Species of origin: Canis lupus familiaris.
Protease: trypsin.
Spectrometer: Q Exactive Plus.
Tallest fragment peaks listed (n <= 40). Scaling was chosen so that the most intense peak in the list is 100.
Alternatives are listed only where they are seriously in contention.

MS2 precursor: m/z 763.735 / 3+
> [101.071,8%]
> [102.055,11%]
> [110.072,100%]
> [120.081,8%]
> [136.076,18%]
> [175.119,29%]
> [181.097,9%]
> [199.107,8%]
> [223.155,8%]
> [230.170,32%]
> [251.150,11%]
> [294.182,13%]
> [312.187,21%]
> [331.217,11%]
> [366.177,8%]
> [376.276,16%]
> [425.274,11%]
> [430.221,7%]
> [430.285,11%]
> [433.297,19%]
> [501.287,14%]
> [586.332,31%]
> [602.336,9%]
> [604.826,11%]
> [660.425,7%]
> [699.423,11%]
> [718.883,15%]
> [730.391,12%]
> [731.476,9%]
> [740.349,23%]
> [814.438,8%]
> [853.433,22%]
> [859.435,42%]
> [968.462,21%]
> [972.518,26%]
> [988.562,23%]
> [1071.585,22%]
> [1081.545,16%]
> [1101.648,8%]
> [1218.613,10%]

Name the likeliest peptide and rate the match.
(+229.16)-DGVTQELVHLDLPAMEHR, probability 99%

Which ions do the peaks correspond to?
101.071 immonium Q, 102.055 immonium E, 110.072 immonium H, 175.119 y1, 223.155 int. HL-CO, 230.170 cleaved tag, 251.150 int. HL, 366.177 int. HLD, 501.287 b3, 602.336 b4, 604.826 b9 2+, 718.883 b11 2+, 730.391 b5, 740.349 y6, 853.433 y7, 859.435 b6, 968.462 y8, 972.518 b7, 1071.585 b8, 1081.545 y9, 1218.613 y10

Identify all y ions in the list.
y1, y6, y7, y8, y9 and y10.